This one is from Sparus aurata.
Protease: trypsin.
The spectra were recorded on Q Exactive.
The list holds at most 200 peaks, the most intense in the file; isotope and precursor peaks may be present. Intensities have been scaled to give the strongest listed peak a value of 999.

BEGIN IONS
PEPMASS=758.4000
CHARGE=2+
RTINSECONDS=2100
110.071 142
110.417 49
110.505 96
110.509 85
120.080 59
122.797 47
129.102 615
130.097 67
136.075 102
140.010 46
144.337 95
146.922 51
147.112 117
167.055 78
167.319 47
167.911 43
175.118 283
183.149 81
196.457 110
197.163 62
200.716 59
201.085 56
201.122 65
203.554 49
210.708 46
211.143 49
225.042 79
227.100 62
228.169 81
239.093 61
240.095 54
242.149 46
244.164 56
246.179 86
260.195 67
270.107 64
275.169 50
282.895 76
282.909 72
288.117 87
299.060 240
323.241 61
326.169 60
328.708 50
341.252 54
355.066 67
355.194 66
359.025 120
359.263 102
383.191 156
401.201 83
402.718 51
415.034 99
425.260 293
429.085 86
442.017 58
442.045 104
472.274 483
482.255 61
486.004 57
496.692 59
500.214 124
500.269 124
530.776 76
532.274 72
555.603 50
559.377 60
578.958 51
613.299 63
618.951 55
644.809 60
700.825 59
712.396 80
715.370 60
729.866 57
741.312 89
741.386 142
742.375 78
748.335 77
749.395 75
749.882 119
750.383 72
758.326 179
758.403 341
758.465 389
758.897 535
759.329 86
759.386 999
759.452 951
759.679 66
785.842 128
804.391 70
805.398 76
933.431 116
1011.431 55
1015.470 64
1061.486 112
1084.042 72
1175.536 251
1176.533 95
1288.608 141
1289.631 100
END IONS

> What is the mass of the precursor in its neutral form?
Multiplying (m/z − 1.00728) by 2 gives a neutral mass of 1514.785 Da.

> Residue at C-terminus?
Arginine, symbol R.

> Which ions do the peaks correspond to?
425.260 -> y3; 175.118 -> y1; 1175.536 -> y9; 110.071 -> imm. H; 1288.608 -> y10; 749.882 -> precursor-NH3 2+; 933.431 -> y7; 1061.486 -> y8; 136.075 -> imm. Y; 1176.533 -> y9 iso1; 228.169 -> b2; 712.396 -> b6; 749.395 -> precursor-H2O 2+; 750.383 -> precursor-NH3 2+ iso1; 804.391 -> y6; 323.241 -> b3-H2O; 644.809 -> y10 2+; 341.252 -> b3; 211.143 -> b2-NH3

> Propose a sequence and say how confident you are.
KVINQETYDHIR
ID confidence: near certain

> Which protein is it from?
PYD and CARD domain containing (LOC115567534, A0A671Y314), residues 142 to 153.

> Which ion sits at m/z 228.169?
Peak at m/z 228.169, assigned b2: the first 2 residues (KV), charge 1+.